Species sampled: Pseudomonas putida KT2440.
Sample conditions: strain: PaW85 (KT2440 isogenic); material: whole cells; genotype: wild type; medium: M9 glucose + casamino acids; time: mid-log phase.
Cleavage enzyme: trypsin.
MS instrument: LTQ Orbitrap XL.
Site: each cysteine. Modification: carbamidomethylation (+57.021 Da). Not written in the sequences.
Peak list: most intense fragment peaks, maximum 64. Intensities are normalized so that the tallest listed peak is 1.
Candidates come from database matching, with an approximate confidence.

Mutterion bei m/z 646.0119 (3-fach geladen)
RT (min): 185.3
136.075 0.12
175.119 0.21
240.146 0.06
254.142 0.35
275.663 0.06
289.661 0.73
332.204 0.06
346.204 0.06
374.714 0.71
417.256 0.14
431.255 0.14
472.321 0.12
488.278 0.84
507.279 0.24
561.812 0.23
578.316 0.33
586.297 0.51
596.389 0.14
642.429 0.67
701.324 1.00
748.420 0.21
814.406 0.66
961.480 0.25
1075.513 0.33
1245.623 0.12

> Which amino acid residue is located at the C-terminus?
R = arginine.

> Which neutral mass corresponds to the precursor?
Take the m/z, subtract 1.00728, multiply what remains by 3, and you get 1935.014 Da.

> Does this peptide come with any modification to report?
No, none to report.

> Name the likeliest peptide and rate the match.
1. VRNHAIGLNFIDTYFR (99%)

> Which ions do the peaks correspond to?
175.119 y1, 586.297 y4, 701.324 y5, 814.406 y6, 961.480 y7, 1075.513 y8, 1245.623 y10, 507.279 b4, 254.142 b4++, 578.316 b5, 289.661 b5++, 346.204 b6++, 748.420 b7, 374.714 b7++, 431.255 b8++, 488.278 b9++, 561.812 b10++, 136.075 immonium Y

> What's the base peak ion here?
m/z 701.324 is assigned as y5, that is, the last 5 residues (DTYFR), charge 1+.

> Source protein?
NADPH:quinone reductase (qor-I, Q88RQ7), residues 33 to 48.